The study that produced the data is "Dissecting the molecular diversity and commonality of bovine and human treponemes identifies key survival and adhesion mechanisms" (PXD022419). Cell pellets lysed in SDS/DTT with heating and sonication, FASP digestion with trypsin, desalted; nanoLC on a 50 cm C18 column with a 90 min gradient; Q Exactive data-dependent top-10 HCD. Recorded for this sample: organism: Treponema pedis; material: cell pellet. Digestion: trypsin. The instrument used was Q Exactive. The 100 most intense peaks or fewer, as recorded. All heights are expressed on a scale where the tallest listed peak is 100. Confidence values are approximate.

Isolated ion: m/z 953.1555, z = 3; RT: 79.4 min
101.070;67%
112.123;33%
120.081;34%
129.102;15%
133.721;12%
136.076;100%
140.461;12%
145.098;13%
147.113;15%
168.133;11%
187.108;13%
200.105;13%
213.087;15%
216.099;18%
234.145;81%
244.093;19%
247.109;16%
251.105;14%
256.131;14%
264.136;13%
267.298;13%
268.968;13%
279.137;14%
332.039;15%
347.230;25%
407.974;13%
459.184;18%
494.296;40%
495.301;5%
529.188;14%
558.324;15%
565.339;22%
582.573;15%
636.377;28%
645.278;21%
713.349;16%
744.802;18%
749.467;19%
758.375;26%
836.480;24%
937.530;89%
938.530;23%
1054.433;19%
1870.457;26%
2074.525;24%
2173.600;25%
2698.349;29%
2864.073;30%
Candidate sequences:
* VSSQENILETAQYNETLTSIAAFLSK, 90%
Theoretical neutral mass: 2856.4393 Da
Precursor mass error: +1.9 ppm
Bonds covered: 12 of 25
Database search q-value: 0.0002
Protein: Methyl-accepting chemotaxis protein (TPE_1794, S6A0N4)
Order not fixed by the main ion series: V1-S2, S3-N6, L8-L17
Peak identities:
147.113	y1
234.145	y2
347.230	y3
494.296	y4
565.339	y5
636.377	y6
749.467	y7
836.480	y8
937.530	y9
187.108	b2
645.278	b6
758.375	b7
129.102	y1-H2O
256.131	b3-H2O
200.105	int AQ
216.099	int SQ
244.093	int EN
459.184	int SQEN
101.070	immonium Q
120.081	immonium F
136.076	immonium Y
495.301	y4 M+1
938.530	y9 M+1